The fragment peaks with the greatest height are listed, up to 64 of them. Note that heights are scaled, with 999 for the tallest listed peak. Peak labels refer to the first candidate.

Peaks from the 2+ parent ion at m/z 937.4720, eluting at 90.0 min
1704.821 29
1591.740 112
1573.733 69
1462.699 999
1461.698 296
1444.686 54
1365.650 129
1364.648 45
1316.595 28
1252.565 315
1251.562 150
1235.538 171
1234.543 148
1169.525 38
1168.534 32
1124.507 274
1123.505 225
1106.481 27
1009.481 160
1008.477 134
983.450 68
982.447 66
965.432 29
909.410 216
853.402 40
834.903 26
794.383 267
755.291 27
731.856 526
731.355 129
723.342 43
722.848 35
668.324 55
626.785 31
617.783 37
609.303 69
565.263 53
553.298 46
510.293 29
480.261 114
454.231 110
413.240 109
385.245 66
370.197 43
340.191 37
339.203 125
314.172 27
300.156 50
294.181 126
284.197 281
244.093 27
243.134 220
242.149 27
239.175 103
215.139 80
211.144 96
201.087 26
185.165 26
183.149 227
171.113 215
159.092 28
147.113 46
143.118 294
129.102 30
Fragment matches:
129.102 y1-H2O
143.118 a2
147.113 y1
159.092 immonium W
171.113 b2
183.149 int(PI-CO)
211.144 int(PI)
215.139 int(IE-CO)
242.149 int(IQ)
243.134 int(IE)
244.093 int(QD)
284.197 b3
294.181 y2
339.203 int(PIQ)
385.245 a4
413.240 b4
454.231 int(PIQD)
480.261 y3
510.293 b5
553.298 int(PIQDV)
609.303 y4
668.324 int(PIQDVD)
731.355 y12++
794.383 y6
909.410 y7
1008.477 y8
1009.481 y8 isotope
1106.481 y9-NH3
1123.505 y9
1124.507 y9 isotope
1234.543 y10-NH3
1235.538 y10-NH3 isotope
1251.562 y10
1364.648 y11
1444.686 y12-NH3
1461.698 y12
Rank 1: AVIEPIQDVDGQEWFK (0.99)
Mods: none
Chemical formula: C86H128N20O27
Monoisotopic mass: 1872.9258 Da
Precursor mass error: +2.0 ppm
Matched intensity: 61%
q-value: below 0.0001
Observed mass: 1872.929 Da
Order not fixed by the main ion series: A1-V2, G11-Q12

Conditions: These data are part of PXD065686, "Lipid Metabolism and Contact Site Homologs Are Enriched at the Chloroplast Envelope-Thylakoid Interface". This one is from Lathyrus oleraceus. Sample details: material: chloroplast membrane fraction; extract: sucrose gradient membrane fraction, in-gel tryptic digest. The digesting enzyme was trypsin. Which instrument? Orbitrap Eclipse.